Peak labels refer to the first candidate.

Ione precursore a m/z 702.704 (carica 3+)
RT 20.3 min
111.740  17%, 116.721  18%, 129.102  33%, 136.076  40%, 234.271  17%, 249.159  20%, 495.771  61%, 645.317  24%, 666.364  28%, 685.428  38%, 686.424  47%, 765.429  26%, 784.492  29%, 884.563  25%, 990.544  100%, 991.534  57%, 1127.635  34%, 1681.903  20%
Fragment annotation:
| m/z | ion |
|---|---|
| 666.364 | y5+ |
| 765.429 | y6+ +V |
| 990.544 | y8+ +PQ |
| 495.771 | y8++ |
| 129.102 | y1-H2O+ |
| 136.076 | immonium Y |
Sequences that fit:
- EFKVEANIGQPQVAYREK	60%
Neutral mass: 2105.090 Da

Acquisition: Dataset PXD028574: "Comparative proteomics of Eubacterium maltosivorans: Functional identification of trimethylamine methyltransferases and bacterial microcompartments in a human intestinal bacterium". The sample was taken from Eubacterium maltosivorans. The proteins underwent trypsin digestion. These are HCD spectra acquired on Orbitrap Exploris 480.